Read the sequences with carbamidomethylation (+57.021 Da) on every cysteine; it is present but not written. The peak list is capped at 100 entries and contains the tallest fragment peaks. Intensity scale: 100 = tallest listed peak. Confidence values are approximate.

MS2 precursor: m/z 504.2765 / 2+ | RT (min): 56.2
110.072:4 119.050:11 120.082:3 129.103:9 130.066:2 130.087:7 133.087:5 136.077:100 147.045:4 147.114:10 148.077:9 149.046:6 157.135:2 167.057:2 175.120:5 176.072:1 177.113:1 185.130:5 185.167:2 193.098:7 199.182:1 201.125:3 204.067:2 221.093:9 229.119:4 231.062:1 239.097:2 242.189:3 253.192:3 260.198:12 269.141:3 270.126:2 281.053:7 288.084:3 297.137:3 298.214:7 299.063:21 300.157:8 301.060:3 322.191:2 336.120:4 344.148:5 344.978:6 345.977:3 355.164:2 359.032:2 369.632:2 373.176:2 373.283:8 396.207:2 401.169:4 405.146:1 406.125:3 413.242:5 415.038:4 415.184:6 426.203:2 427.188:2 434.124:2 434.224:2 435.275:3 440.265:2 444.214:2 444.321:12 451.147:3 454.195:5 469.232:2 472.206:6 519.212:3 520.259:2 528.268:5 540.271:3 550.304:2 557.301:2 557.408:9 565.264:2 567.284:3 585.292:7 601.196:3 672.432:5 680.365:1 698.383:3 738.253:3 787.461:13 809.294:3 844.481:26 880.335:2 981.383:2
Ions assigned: 136.077 -> imm. Y | 844.481 -> y8 | 787.461 -> y7 | 260.198 -> y2 | 444.321 -> y4 | 147.114 -> y1 | 557.408 -> y5 | 221.093 -> b2 | 129.103 -> y1-H2O | 373.283 -> y3 | 300.157 -> internal DIA | 193.098 -> a2 | 130.087 -> y1-NH3 | 298.214 -> internal IAL | 415.184 -> internal DDIA | 672.432 -> y6 | 344.148 -> internal DDI | 185.130 -> internal IA | 413.242 -> internal DIAL | 336.120 -> b3 | 229.119 -> internal DI | 401.169 -> internal GDDI | 451.147 -> b4 | 288.084 -> internal GDD | 201.125 -> internal DI-CO | 242.189 -> y2-H2O | 157.135 -> internal IA-CO | 231.062 -> internal DD
Candidate peptides: {"YGDDIALLK": "high"}
Mods: none; Calculated monoisotopic mass: 1006.5335 Da; Mass error: +4.9 ppm; Explained intensity: 59%; From protein: Complement C2 (C2, P06681); Position in protein: 558-566; Taxon: Homo sapiens

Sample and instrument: The sample was prepared from Homo sapiens. Fragmentation technique: HCD.